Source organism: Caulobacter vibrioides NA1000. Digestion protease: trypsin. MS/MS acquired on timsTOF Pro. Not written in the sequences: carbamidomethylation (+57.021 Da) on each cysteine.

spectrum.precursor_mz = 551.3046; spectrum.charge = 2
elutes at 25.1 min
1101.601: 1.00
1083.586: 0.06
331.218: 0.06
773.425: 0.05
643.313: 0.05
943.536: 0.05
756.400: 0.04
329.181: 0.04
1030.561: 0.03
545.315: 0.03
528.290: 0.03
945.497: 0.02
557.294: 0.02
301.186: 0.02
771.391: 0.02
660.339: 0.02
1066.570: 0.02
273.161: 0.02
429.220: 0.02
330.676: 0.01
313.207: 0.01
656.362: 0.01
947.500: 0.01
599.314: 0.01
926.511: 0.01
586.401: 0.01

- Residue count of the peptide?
  Residue count: 10.

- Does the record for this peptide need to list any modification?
  The answer is no.

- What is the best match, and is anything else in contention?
  ASGILDVDRR
Probability: 99%

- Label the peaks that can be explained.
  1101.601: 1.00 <precursor>
1083.586: 0.06 <?>
331.218: 0.06 <y2>
773.425: 0.05 <y6>
643.313: 0.05 <y5-NH3>
943.536: 0.05 <y8>
756.400: 0.04 <y6-NH3>
329.181: 0.04 <b4>
1030.561: 0.03 <y9>
545.315: 0.03 <y4>
528.290: 0.03 <y4-NH3>
945.497: 0.02 <?>
557.294: 0.02 <b6>
301.186: 0.02 <a4>
771.391: 0.02 <b8>
660.339: 0.02 <y5>
1066.570: 0.02 <?>
273.161: 0.02 <?>
429.220: 0.02 <y3-NH3>
330.676: 0.01 <y5++>
313.207: 0.01 <y2-H2O>
656.362: 0.01 <b7>
947.500: 0.01 <?>
599.314: 0.01 <?>
926.511: 0.01 <y8-NH3>
586.401: 0.01 <?>

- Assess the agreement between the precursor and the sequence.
  The deviation from the calculated m/z of 551.3042 is +0.7 ppm.